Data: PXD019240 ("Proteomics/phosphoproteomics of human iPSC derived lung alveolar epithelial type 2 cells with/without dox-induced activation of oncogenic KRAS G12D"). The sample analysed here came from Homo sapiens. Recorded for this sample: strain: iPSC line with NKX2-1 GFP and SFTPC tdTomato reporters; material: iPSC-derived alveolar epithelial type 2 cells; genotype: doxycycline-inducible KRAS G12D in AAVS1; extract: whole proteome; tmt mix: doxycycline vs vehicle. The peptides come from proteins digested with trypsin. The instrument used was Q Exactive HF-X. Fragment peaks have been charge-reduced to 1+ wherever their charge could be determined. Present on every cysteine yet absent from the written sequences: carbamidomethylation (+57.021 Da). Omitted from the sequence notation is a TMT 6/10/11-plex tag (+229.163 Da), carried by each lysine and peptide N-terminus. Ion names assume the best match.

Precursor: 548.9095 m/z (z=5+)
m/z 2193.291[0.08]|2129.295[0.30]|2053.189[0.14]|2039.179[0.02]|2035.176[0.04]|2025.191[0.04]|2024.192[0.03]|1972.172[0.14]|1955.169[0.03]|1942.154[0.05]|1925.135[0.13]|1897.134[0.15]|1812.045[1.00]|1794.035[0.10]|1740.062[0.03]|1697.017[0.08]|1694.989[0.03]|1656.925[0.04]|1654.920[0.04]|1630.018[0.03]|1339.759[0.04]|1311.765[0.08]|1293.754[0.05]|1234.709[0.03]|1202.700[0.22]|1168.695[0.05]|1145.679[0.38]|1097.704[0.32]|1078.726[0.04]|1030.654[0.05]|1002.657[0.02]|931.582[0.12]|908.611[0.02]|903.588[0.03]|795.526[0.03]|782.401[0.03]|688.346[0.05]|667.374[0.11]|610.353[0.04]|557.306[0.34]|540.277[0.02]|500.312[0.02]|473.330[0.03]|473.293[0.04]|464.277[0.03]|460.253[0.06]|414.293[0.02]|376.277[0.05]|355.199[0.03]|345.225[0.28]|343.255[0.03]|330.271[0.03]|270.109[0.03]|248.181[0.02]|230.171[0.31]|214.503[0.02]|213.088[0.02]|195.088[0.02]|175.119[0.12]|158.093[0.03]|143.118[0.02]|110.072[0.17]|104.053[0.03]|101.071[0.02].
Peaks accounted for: y1 at 175.119, y3 at 345.225, y4 at 460.253, y5 at 557.306, y6 at 688.346, b1 at 343.255, b2 at 414.293, b4 at 931.582, b5 at 1030.654, b6 at 1145.679, b7 at 1202.700, b8 at 1339.759, b9 at 1697.017, b10 at 1812.045, b11 at 1925.135, b12 at 2053.189, y1-NH3 at 158.093, y5-NH3 at 540.277, b10-H2O at 1794.035, b12-H2O at 2035.176, a4 at 903.588, a5 at 1002.657, a8 at 1311.765, a11 at 1897.134, a12 at 2025.191, int. GH at 195.088, int. PD at 213.088, int. PDG at 270.109, int. KD at 473.293, int. HKD at 610.353, int. DGHK at 667.374, Imm-Q at 101.071, Imm-M at 104.053, Imm-H at 110.072, cleaved tag at 230.171
First choice: LACKVDGHKDIQMPDGIR 99%
Modifications: only the fixed ones
Theoretical neutral mass: 2739.5133 Da
Matched intensity: 73%
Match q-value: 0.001
Protein match: Cytoplasmic dynein 1 heavy chain 1 (DYNC1H1, Q14204)
Order taken from the database: C3-K4, G16-I17